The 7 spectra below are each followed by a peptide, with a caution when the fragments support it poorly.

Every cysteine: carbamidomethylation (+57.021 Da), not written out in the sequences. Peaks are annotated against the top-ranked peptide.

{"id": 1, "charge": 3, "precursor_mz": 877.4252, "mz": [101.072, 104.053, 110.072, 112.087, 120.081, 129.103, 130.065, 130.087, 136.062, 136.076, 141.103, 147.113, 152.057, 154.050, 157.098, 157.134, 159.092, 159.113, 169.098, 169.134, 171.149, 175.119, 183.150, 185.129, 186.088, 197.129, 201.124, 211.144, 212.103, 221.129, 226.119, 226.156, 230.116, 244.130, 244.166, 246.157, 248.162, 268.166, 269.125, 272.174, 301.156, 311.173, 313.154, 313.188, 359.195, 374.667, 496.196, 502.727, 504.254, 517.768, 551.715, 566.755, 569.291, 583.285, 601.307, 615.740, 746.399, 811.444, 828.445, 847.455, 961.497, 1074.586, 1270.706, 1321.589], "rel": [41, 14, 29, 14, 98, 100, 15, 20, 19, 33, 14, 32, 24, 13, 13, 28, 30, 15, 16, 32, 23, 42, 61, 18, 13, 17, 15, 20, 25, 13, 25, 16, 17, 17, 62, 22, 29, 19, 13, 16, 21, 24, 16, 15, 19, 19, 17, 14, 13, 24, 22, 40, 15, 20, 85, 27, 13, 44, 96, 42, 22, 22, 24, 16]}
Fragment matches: 101.072 -> imm Q; 120.081 -> imm F; 129.103 -> y1-H2O; 130.087 -> y1-NH3; 147.113 -> y1; 159.092 -> imm W; 221.129 -> a2; 248.162 -> y2; 359.195 -> y3-H2O; 746.399 -> y7; 847.455 -> y8; 961.497 -> y9
Proposed sequence: FTDKPNGLTVTQT[Phospho]WNTANALETK (prob. 20%); or FTDKPNGLT[Phospho]VTQTWNTANALETK (prob. 20%); or FT[Phospho]DKPNGLTVTQTWNTANALETK (prob. 10%); or FTDKPNGLTVT[Phospho]QTWNTANALETK (prob. 10%); or something else (prob. 40%)
Positional isomers that this scan does not fully resolve.

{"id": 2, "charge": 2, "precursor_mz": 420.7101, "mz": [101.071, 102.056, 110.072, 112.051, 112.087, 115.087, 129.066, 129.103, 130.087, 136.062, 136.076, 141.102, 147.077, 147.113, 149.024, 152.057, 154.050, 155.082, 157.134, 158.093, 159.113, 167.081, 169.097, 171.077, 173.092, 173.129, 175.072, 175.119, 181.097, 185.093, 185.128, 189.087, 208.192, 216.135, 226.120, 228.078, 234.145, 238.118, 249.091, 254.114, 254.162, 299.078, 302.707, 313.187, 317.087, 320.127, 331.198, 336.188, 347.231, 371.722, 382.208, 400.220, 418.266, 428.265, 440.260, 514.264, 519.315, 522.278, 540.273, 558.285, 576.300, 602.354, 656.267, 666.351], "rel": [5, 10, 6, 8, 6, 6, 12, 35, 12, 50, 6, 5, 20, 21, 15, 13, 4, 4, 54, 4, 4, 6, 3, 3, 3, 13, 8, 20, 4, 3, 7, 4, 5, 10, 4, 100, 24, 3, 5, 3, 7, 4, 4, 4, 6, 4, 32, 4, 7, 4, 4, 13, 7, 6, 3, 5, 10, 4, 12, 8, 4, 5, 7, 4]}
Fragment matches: 129.103 -> y1-H2O; 130.087 -> y1-NH3; 147.077 -> a2; 147.113 -> y1; 175.072 -> b2; 216.135 -> y2-H2O; 234.145 -> y2; 347.231 -> y3; 418.266 -> y4; 519.315 -> y5; 602.354 -> y6-CH4SO; 666.351 -> y6
Proposed sequence: SSM[Oxidation]TALSK (prob. 99%)
Chemical formula: C33H61N9O14S
Mass error: -0.3 ppm
Share of listed intensity explained: 23%
Backbone bonds with an ion: 6 of 7
Source protein: Elongation factor 2 (cot-3, Q96X45)

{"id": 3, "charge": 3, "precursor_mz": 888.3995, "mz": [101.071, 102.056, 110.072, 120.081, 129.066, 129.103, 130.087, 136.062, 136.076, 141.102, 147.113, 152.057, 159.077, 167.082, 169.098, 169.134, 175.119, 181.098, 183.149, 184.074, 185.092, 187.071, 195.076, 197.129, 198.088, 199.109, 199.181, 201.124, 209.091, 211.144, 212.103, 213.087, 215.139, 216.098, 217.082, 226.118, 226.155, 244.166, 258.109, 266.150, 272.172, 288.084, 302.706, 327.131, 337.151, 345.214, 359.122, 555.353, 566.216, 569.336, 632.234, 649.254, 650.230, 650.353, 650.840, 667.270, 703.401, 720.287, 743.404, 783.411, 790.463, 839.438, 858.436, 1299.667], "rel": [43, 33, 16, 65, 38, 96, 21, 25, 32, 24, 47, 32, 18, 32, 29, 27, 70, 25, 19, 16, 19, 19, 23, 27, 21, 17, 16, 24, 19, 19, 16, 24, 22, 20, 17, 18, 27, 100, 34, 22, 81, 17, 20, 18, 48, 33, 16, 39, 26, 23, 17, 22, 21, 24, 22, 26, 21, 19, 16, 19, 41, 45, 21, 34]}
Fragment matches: 101.071 -> imm Q; 102.056 -> imm E; 129.103 -> y1-H2O; 130.087 -> y1-NH3; 147.113 -> y1; 181.098 -> a2; 209.091 -> b2; 226.155 -> y2-H2O; 244.166 -> y2; 258.109 -> internal EAG; 288.084 -> internal GDD; 337.151 -> b3; 345.214 -> y3; 359.122 -> internal AGDD; 555.353 -> y5; 566.216 -> b5; 649.254 -> b6-H2O; 667.270 -> b6
Proposed sequence: [Gln->pyro-Glu]-QPQNDTAEAGDDLIIS[Phospho]PVT[Phospho]PLTPK (prob. 90%)
Chemical formula: C109H177N27O46P2
Mass error: -1.9 ppm
Share of listed intensity explained: 36%
Backbone bonds with an ion: 8 of 23
Source protein: Uncharacterized protein (NCU07192, Q1K5V2)

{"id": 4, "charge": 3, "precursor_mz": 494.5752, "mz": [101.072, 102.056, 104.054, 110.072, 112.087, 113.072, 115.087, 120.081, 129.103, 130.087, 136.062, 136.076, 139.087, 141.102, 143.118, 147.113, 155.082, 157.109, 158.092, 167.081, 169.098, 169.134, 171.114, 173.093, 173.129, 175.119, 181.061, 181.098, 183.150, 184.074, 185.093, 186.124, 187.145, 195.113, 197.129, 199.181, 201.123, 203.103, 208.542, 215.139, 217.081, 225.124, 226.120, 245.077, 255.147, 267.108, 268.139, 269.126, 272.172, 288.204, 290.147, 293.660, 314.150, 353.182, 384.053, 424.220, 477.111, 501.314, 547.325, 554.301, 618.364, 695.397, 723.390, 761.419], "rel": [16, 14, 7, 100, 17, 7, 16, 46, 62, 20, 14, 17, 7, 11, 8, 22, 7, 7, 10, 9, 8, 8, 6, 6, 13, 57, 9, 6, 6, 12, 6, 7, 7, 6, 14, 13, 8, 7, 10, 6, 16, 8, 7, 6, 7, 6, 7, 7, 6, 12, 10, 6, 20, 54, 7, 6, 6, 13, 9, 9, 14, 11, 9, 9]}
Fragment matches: 102.056 -> imm E; 120.081 -> imm F; 129.103 -> y1-H2O; 130.087 -> y1-NH3; 147.113 -> y1; 217.081 -> a2; 245.077 -> b2; 547.325 -> y6; 618.364 -> y7
Proposed sequence: DETEEFIAGSAGKK (prob. 90%)
Chemical formula: C63H100N16O25
Mass error: -0.5 ppm
Share of listed intensity explained: 23%
Backbone bonds with an ion: 4 of 13
Source protein: Hyaluronan/mRNA-binding protein domain-containing protein (NCU00225, Q7RZY6)

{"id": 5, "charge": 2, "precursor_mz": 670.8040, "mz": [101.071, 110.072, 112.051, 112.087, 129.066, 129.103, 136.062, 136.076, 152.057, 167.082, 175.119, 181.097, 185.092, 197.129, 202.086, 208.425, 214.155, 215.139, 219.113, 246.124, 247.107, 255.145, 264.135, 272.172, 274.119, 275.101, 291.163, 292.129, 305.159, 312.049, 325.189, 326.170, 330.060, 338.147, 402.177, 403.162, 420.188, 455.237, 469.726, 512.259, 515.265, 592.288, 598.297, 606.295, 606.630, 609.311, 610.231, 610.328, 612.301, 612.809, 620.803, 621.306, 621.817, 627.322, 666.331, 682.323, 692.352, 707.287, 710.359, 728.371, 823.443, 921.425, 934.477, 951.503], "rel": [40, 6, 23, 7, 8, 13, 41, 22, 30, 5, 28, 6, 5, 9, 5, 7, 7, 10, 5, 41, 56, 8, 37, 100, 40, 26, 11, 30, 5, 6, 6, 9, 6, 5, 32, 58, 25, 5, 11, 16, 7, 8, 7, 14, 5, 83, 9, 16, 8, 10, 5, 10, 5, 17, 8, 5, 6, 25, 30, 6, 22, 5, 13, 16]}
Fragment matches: 101.071 -> a1; 112.087 -> imm R-NH3; 136.076 -> imm Y; 175.119 -> y1; 197.129 -> internal IT-H2O; 215.139 -> internal IT; 255.145 -> y2-NH3; 264.135 -> a2; 272.172 -> y2; 274.119 -> b2-H2O; 275.101 -> b2-NH3; 292.129 -> b2; 305.159 -> y6-H3PO4++; 402.177 -> b3-H2O; 403.162 -> b3-NH3; 420.188 -> b3; 455.237 -> y4-H3PO4; 512.259 -> y5-H3PO4; 515.265 -> b4-H2O; 609.311 -> y6-H3PO4; 610.231 -> y5; 621.817 -> precursor-H3PO4++; 707.287 -> y6; 710.359 -> y7-H3PO4; 823.443 -> y8-H3PO4; 921.425 -> y8; 951.503 -> y9-H3PO4
Proposed sequence: QYQITPGNS[Phospho]PR (prob. 99%)
Chemical formula: C54H86N17O21P
Mass error: +0.9 ppm
Share of listed intensity explained: 61%
Backbone bonds with an ion: 6 of 10
Source protein: Uncharacterized protein (NCU08006, Q7SAN5)

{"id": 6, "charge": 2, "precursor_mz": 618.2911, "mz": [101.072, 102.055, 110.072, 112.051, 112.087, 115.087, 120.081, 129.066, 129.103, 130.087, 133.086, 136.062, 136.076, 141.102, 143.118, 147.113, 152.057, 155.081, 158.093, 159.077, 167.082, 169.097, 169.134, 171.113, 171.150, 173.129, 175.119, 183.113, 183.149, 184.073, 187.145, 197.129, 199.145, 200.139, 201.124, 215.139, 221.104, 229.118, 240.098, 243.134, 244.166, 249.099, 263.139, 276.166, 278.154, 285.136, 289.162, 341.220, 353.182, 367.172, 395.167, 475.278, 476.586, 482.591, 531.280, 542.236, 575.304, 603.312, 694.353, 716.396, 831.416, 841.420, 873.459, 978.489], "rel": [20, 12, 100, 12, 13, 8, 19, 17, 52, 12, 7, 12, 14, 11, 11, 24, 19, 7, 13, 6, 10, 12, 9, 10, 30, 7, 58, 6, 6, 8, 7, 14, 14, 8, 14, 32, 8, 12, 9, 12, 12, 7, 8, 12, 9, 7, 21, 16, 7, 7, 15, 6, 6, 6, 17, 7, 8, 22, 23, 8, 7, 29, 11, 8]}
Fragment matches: 101.072 -> imm Q; 102.055 -> a1; 110.072 -> imm H; 112.087 -> imm R-NH3; 120.081 -> imm F; 136.076 -> imm Y; 158.093 -> y1-NH3; 175.119 -> y1; 240.098 -> b2-H2O; 289.162 -> y2; 367.172 -> a3; 395.167 -> b3; 542.236 -> b4; 694.353 -> y5; 841.420 -> y6
Proposed sequence: [Acetyl]-SQHFYIENR (prob. 99%)
Chemical formula: C55H78N16O17
Mass error: -4.4 ppm
Share of listed intensity explained: 38%
Backbone bonds with an ion: 4 of 8
Source protein: Phospho-2-dehydro-3-deoxyheptonate aldolase (aro-7, Q7SCQ0)

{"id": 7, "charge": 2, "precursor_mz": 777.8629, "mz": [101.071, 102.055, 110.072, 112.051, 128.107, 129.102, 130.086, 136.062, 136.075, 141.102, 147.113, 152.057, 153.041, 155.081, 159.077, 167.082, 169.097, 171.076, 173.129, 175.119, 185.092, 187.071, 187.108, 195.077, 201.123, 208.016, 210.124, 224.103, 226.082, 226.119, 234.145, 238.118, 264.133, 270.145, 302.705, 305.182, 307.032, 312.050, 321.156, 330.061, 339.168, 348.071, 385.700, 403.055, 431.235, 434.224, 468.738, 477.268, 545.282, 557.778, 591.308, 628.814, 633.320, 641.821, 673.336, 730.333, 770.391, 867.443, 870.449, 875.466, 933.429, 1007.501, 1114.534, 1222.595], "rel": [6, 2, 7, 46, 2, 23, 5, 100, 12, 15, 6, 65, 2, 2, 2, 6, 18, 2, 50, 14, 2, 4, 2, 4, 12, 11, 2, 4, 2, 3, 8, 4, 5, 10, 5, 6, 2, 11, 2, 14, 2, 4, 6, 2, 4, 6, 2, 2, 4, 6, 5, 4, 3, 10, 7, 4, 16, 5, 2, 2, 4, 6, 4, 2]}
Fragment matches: 129.102 -> a2; 130.086 -> y1-NH3; 147.113 -> y1; 234.145 -> y2; 305.182 -> y3; 477.268 -> y5; 591.308 -> y6; 875.466 -> y9
Proposed sequence: GVPAT[Phospho]SSGNLNTAASK (prob. 50%); or GVPATS[Phospho]SGNLNTAASK (prob. 30%); or GVPATSS[Phospho]GNLNTAASK (prob. 10%)
Positional isomers that this scan does not fully resolve.
Source protein: Cytochrome b-c1 complex subunit 2, mitochondrial (ucr-1, O60044)

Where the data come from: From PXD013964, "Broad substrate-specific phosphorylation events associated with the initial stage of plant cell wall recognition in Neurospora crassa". The biological source of the sample is Neurospora crassa. Digest: trypsin. For these measurements the instrument was Q Exactive.